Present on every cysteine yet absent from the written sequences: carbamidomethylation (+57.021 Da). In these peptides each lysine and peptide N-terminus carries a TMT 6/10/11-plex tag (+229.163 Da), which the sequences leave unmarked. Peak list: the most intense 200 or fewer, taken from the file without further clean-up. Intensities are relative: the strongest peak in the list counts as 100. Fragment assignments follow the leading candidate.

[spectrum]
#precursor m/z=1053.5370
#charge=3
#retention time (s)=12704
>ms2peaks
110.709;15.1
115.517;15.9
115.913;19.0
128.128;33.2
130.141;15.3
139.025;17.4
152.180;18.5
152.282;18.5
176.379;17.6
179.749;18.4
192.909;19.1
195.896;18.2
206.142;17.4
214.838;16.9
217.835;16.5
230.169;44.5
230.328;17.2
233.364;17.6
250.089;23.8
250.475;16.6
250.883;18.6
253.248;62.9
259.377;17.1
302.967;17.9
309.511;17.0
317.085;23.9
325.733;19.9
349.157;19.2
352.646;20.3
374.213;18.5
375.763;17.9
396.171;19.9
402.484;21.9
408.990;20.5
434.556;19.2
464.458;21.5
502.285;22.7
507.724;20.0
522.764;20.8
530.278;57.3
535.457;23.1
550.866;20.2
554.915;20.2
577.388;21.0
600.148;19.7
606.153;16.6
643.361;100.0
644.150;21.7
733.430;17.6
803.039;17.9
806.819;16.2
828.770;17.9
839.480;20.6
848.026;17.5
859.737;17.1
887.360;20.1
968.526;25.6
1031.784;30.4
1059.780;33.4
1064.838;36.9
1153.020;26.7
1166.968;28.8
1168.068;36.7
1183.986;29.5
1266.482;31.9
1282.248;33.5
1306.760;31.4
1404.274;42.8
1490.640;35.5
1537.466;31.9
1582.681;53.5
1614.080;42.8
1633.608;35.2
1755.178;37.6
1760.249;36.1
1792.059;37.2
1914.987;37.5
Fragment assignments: 733.430 y4 | 530.278 b3 | 643.361 b4 | 839.480 b6 | 968.526 b7 | 502.285 a3 | 230.169 cleaved tag | 128.128 tag reporter | 130.141 tag reporter
Putative IDs:
#1 DGQLPVEDDIDLSDVELDDLKDEL (confidence 0.60)
Observed mass: 3157.589 Da

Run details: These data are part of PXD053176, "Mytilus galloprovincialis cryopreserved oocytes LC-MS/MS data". The specimen is from Mytilus galloprovincialis. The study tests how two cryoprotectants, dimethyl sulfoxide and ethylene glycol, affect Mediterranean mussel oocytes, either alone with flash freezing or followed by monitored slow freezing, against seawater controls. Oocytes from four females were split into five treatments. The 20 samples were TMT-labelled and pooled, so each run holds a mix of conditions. Sample details: material: oocytes; multiplexed conditions: seawater control, DMSO 1.5 M, ethylene glycol 1.5 M, each cryoprotectant with flash freezing or monitored slow freezing; fraction: 3. Cleavage enzyme: trypsin. MS instrument: LTQ Orbitrap Elite.